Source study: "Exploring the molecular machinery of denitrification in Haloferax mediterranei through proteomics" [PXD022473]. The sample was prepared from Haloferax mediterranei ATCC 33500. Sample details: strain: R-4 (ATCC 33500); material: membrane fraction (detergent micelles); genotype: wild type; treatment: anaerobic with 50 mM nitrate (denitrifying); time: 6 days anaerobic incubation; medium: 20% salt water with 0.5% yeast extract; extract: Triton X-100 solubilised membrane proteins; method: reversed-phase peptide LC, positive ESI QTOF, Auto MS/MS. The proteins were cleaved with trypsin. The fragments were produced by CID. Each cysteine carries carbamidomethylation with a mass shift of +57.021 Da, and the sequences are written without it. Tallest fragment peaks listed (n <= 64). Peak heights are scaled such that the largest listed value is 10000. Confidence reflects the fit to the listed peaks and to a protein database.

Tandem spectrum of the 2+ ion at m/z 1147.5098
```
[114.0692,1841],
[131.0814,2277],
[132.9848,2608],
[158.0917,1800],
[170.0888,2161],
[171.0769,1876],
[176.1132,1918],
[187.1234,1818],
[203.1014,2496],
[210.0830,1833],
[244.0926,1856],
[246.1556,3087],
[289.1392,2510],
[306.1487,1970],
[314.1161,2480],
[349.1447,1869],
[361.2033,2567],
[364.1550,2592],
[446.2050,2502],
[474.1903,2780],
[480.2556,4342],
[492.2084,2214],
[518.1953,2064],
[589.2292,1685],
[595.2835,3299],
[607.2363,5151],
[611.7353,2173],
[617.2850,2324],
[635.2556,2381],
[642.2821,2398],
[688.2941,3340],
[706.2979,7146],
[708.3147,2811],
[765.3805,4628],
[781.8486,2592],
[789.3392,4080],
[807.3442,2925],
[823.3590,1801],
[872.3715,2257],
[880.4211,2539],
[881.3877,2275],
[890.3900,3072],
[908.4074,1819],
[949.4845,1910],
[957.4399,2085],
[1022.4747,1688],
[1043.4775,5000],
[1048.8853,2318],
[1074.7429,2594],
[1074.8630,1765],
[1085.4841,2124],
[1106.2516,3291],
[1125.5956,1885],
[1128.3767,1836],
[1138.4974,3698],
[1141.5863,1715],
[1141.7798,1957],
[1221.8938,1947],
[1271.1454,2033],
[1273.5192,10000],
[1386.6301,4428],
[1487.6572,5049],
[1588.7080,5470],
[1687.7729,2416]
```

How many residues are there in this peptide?
Residue count: 21.

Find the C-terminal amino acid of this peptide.
Arginine, written R.

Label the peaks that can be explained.
246.1556 (y(2)), 480.2556 (y(4)), 595.2835 (y(5)), 765.3805 (y(7)), 880.4211 (y(8)), 1043.4775 (y(9)), 1273.5192 (y(11)), 1386.6301 (y(12)), 1487.6572 (y(13)), 1588.7080 (y(14)), 1687.7729 (y(15)), 244.0926 (b(3)), 492.2084 (b(5)), 607.2363 (b(6)), 706.2979 (b(7)), 807.3442 (b(8)), 908.4074 (b(9)), 158.0917 (y(1)-NH3), 474.1903 (b(5)-H2O), 589.2292 (b(6)-H2O), 688.2941 (b(7)-H2O), 789.3392 (b(8)-H2O), 890.3900 (b(9)-H2O), 1138.4974 (p-H2O²⁺), 203.1014 (internal TT)

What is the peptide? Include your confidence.
- ADGTFDVTTLDDYDGLDAYAR - very strong

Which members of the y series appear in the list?
y2, y4, y5, y7, y8, y9, y11, y12, y13, y14 and y15.

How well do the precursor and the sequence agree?
The theoretical value, m/z 1147.5084, yields a relative error of +1.2 ppm.

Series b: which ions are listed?
b3, b5, b6, b7, b8 and b9.

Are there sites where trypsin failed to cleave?
There are none.